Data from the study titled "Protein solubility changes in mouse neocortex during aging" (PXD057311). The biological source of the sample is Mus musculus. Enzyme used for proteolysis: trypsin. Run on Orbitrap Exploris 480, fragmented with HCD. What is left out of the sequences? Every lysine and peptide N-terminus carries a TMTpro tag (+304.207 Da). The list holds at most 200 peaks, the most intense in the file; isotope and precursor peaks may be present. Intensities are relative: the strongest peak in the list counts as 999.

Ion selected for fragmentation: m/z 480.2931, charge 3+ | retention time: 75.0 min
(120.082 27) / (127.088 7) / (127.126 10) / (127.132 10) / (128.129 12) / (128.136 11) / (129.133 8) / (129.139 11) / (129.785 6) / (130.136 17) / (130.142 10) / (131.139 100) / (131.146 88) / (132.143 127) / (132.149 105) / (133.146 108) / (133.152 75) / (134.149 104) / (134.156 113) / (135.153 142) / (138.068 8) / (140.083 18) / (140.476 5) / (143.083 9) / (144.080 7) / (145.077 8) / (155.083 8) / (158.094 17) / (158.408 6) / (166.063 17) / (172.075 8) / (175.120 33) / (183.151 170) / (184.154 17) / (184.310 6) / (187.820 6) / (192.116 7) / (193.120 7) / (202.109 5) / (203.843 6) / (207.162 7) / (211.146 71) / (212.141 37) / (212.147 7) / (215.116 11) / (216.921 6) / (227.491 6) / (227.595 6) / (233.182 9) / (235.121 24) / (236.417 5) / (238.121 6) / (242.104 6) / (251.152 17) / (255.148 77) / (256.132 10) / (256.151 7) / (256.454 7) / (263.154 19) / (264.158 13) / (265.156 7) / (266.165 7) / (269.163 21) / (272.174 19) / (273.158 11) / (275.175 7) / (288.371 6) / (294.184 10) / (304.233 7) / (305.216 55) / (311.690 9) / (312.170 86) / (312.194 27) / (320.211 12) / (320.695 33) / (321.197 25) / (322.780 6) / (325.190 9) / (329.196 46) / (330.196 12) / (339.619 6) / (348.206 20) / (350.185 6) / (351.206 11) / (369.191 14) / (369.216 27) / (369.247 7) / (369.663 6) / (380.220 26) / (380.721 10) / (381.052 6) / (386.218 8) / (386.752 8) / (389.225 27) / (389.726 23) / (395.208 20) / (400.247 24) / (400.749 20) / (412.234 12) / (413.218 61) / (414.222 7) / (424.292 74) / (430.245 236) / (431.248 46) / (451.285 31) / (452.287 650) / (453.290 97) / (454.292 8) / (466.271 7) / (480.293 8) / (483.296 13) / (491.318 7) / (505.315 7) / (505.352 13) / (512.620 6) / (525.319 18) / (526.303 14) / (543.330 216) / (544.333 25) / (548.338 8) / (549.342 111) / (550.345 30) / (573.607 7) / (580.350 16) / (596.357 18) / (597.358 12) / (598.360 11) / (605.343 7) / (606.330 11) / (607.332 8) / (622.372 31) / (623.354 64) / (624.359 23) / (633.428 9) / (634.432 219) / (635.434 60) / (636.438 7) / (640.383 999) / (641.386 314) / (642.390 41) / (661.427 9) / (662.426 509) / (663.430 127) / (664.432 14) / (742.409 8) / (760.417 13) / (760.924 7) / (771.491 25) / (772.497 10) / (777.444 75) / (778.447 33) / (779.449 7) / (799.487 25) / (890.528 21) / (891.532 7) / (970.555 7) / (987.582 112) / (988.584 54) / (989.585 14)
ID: FPLHPLTGPR - almost certain, 99%
Theoretical neutral mass: 1437.8417 Da | Precursor mass error: +10.9 ppm | Matched intensity: 91% | Cleavages seen: 9 of 9 | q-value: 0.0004 | Precursor neutral mass: 1437.857 Da | Order not fixed by the main ion series: none
Annotated peaks: 120.082 = imm F, 127.088 = int(GP-CO), 127.126 = reporter ion, 127.132 = reporter ion, 128.129 = reporter ion, 128.136 = reporter ion, 129.133 = reporter ion, 129.139 = reporter ion, 130.136 = reporter ion, 130.142 = reporter ion, 131.139 = reporter ion, 131.146 = reporter ion, 132.143 = reporter ion, 132.149 = reporter ion, 133.146 = reporter ion, 133.152 = reporter ion, 134.149 = reporter ion, 134.156 = reporter ion, 135.153 = reporter ion, 155.083 = int(GP), 158.094 = y1-NH3, 175.120 = y1, 183.151 = int(PL-CO), 184.154 = int(PL-CO) isotope, 211.146 = int(PL), 212.147 = int(PL) isotope, 235.121 = int(HP), 238.121 = int(TGP-H2O), 251.152 = int(LH), 255.148 = y2-NH3, 256.132 = int(TGP), 256.151 = y2-NH3 isotope, 272.174 = y2, 294.184 = int(PLT-H2O), 305.216 = cleaved tag, 311.690 = y6-H2O²⁺, 312.170 = y3-NH3, 312.194 = int(PLT), 320.695 = y6²⁺, 321.197 = y6²⁺ isotope, 329.196 = y3, 330.196 = y3 isotope, 348.206 = int(PLH), 369.216 = int(PLTG), 380.220 = y7-H2O²⁺, 380.721 = y7-H2O²⁺ isotope, 389.225 = y7²⁺, 389.726 = y7²⁺ isotope, 400.247 = b4²⁺, 400.749 = b4²⁺ isotope, 412.234 = y4-H2O, 413.218 = y4-NH3, 414.222 = y4-NH3 isotope, 424.292 = a1, 430.245 = y4, 431.248 = y4 isotope, 452.287 = b1, 453.290 = b1 isotope, 454.292 = b1 2nd isotope, 466.271 = int(PLTGP), 480.293 = prec³⁺, 505.315 = b6²⁺, 525.319 = y5-H2O, 526.303 = y5-NH3, 543.330 = y5, 544.333 = y5 isotope, 549.342 = b2, 550.345 = b2 isotope, 622.372 = y6-H2O, 623.354 = y6-NH3, 624.359 = y6-NH3 isotope, 634.432 = a3, 635.434 = a3 isotope, 636.438 = a3 2nd isotope, 640.383 = y6, 641.386 = y6 isotope, 642.390 = y6 2nd isotope, 662.426 = b3, 663.430 = b3 isotope, 664.432 = b3 2nd isotope, 760.417 = y7-NH3, 771.491 = a4, 772.497 = a4 isotope, 777.444 = y7, 778.447 = y7 isotope, 779.449 = y7 2nd isotope, 799.487 = b4, 890.528 = y8, 891.532 = y8 isotope, 970.555 = y9-NH3, 987.582 = y9, 988.584 = y9 isotope, 989.585 = y9 2nd isotope